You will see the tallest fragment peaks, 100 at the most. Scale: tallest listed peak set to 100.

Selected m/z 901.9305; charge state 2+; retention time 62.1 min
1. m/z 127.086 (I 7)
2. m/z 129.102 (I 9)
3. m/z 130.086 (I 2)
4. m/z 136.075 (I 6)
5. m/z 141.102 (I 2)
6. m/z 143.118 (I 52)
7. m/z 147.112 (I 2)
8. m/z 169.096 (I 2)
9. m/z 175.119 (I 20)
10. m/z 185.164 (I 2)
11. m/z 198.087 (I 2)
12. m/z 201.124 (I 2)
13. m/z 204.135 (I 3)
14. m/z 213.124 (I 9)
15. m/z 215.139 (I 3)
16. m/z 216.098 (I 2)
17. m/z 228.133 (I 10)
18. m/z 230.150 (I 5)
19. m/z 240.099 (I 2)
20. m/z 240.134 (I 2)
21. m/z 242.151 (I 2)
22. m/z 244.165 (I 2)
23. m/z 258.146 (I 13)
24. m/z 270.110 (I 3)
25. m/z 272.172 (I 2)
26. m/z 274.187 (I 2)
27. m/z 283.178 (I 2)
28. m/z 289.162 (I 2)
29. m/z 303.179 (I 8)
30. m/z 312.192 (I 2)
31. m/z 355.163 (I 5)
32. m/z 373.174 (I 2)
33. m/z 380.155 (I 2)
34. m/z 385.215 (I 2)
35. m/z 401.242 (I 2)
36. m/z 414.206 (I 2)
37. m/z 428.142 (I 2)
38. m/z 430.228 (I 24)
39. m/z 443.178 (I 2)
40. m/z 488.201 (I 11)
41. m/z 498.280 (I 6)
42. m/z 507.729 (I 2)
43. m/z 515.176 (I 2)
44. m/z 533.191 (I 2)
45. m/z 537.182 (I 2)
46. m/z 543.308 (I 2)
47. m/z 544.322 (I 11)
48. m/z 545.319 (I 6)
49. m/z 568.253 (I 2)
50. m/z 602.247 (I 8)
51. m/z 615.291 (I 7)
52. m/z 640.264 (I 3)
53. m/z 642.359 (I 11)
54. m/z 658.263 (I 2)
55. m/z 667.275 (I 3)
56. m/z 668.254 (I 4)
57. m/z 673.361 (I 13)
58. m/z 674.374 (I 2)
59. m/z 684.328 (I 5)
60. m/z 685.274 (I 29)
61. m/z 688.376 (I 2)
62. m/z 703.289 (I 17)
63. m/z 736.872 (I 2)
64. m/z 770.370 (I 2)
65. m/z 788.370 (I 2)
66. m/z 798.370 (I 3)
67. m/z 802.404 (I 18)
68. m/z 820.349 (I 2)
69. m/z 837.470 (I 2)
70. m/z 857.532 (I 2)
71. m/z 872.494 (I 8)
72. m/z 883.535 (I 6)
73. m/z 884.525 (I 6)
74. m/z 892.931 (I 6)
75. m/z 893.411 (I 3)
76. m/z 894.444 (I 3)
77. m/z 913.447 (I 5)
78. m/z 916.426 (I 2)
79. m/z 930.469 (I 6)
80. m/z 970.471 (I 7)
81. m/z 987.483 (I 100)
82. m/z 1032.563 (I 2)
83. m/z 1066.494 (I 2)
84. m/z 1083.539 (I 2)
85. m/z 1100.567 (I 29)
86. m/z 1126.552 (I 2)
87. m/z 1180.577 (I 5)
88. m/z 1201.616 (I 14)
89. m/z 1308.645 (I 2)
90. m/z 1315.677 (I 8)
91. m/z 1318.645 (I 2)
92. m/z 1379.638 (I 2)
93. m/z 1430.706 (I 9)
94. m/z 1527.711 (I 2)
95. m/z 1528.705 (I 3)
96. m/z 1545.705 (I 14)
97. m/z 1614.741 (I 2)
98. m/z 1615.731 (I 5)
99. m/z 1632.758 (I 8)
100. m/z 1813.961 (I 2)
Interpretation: (+57.02)-LSDDNTIGQEEIQQR
Posterior probability: 75%
Could also be: none of these, 25%
Annotated peaks:
m/z 143.118: a1
m/z 175.119: y1
m/z 198.087: internal NT-18
m/z 215.139: internal TI
m/z 216.098: internal NT
m/z 230.150: a2
m/z 240.134: b2-18
m/z 242.151: internal IQ
m/z 258.146: b2
m/z 303.179: y2
m/z 355.163: b3-18
m/z 373.174: b3
m/z 414.206: y3-17
m/z 488.201: b4
m/z 544.322: y4
m/z 602.247: b5
m/z 673.361: y5
m/z 685.274: b6-18
m/z 703.289: b6
m/z 798.370: b7-18
m/z 802.404: y6
m/z 892.931: precursor-18^2
m/z 893.411: precursor-17^2
m/z 913.447: y7-17
m/z 930.469: y7
m/z 970.471: y8-17
m/z 987.483: y8
m/z 1083.539: y9-17
m/z 1100.567: y9
m/z 1201.616: y10
m/z 1315.677: y11
m/z 1430.706: y12
m/z 1527.711: y13-18
m/z 1528.705: y13-17
m/z 1545.705: y13
m/z 1614.741: y14-18
m/z 1615.731: y14-17
m/z 1632.758: y14

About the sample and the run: The analysed material came from Mus musculus. Experimental condition: genotype: wild type. enzyme=trypsin. Run on Q Exactive Plus, fragmented with HCD.